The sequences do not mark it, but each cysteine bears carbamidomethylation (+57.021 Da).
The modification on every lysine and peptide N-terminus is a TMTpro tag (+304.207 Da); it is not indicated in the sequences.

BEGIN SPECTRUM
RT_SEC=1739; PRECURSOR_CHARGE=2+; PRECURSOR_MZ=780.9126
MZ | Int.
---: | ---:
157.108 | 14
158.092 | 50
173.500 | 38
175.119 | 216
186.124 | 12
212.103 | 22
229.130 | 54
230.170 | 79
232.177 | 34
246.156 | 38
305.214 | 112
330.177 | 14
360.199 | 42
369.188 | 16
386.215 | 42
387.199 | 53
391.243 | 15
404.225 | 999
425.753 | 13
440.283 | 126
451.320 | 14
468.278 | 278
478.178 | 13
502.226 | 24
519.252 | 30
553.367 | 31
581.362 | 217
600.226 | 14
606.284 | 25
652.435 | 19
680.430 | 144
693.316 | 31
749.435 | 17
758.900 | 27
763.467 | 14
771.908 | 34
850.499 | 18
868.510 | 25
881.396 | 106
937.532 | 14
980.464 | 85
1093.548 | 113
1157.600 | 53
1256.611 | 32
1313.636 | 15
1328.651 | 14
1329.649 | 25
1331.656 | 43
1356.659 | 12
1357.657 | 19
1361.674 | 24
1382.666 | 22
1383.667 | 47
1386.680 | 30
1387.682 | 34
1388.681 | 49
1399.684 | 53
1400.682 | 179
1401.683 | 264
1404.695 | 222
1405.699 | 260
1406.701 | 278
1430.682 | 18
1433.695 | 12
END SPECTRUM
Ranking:
1. YLVTSSSDGTAR - 0.99
Modified residues: only the fixed ones; Molecular formula: C60[13C]7H110N16[15N]2O24; Precursor error: -0.6 ppm; Intensity explained: 60%; Backbone bonds with an ion: 9 of 11; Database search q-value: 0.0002; Order not shown by the fragments: T4-S5, G9-T10
Assignments: 175.119 is y1; 246.156 is y2; 404.225 is y4; 519.252 is y5; 606.284 is y6; 693.316 is y7; 881.396 is y9; 980.464 is y10; 1093.548 is y11; 468.278 is b1; 581.362 is b2; 680.430 is b3; 868.510 is b5; 1157.600 is b8; 157.108 is y1-H2O; 158.092 is y1-NH3; 229.130 is y2-NH3; 330.177 is y3-NH3; 386.215 is y4-H2O; 387.199 is y4-NH3; 502.226 is y5-NH3; 763.467 is b4-H2O; 850.499 is b5-H2O; 937.532 is b6-H2O; 440.283 is a1; 553.367 is a2; 652.435 is a3; 771.908 is precursor-H2O²⁺; 305.214 is cleaved tag

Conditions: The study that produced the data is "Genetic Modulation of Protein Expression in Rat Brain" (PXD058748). The sample was obtained from Rattus norvegicus. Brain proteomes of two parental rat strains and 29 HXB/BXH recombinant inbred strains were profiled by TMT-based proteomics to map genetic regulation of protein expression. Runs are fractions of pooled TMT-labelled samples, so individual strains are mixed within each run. The sample: material: whole brain. Proteins were digested with trypsin. Instrument = Orbitrap Fusion; fragmentation = HCD.